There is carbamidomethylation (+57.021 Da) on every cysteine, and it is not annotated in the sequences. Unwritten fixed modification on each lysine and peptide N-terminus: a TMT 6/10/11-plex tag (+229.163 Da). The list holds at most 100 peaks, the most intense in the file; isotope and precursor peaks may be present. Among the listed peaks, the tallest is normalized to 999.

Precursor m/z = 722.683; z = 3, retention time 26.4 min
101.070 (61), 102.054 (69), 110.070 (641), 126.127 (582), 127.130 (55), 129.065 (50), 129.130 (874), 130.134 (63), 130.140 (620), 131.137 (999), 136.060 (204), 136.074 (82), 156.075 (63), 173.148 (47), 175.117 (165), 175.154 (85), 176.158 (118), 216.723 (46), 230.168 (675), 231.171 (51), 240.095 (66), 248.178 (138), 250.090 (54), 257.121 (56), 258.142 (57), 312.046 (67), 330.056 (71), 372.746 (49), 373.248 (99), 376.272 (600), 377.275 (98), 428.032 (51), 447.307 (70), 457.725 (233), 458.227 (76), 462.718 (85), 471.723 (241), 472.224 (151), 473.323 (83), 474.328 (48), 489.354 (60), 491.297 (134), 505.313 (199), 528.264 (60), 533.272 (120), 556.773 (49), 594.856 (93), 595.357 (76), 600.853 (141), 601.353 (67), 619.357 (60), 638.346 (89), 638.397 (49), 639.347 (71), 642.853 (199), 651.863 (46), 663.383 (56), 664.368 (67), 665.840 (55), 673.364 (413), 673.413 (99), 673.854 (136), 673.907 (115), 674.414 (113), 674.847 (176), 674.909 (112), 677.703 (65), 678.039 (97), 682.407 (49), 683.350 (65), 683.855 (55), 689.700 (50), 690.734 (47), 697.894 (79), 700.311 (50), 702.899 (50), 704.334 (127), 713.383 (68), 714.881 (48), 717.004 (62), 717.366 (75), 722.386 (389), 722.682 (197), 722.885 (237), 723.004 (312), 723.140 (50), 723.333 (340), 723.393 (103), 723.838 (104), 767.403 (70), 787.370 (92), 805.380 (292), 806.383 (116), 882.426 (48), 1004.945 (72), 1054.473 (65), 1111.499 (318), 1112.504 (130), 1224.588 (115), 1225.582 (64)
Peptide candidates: {"STN(deam)GNTHLGGDDFDEK": "95%"}
Mods: deamidation on N3; Molecular formula: C85[13C]8H142N22[15N]2O35; Calculated mass: 2165.0279 Da; Source protein: Chaperone protein DnaK (dnaK, P30721); Organism: Clostridium acetobutylicum; Neutral mass: 2165.027 Da; Order not fixed by the main ion series: S1-N3, G4-N5, G10-D11, F13-D14
Fragment assignments:
mz,ion
376.272,y1
505.313,y2
767.403,y4
882.426,y5
1054.473,y7
1111.499,y8
1224.588,y9
533.272,b3
704.334,b5
805.380,b6
471.723,b7++
528.264,b8++
556.773,b9++
700.311,b12++
787.370,b6-H2O
462.718,b7-H2O++
717.004,precursor-NH3+++
102.054,imm E
110.070,imm H
230.168,intact tag
126.127,tag reporter
127.130,tag reporter
129.130,tag reporter
130.134,tag reporter
130.140,tag reporter
131.137,tag reporter
231.171,intact tag 13C
377.275,y1 13C
472.224,b7++ 13C
806.383,b6 13C
1112.504,y8 13C
1225.582,y9 13C

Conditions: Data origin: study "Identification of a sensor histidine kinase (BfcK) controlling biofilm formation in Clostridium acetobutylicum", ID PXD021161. The sample analysed here came from Clostridium acetobutylicum. Phosphoproteomic comparison of Clostridium acetobutylicum strains, including a histidine kinase (bfcK) disruptant that loses biofilm formation, grown in P2 medium. Cells were sampled at 12 h (exponential) and 36 h (solventogenesis) and analysed by TMT-labelled proteomics and phosphoproteomics. Cells ground in liquid nitrogen, lysed in urea, trypsin digested, TMT labelled, high-pH reverse-phase fractionation, IMAC phosphopeptide enrichment, LC-MS/MS on Q Exactive. The sample: medium: P2 fermentation medium. Protein digestion was performed with trypsin. Acquisition details: instrument Q Exactive, fragmentation HCD.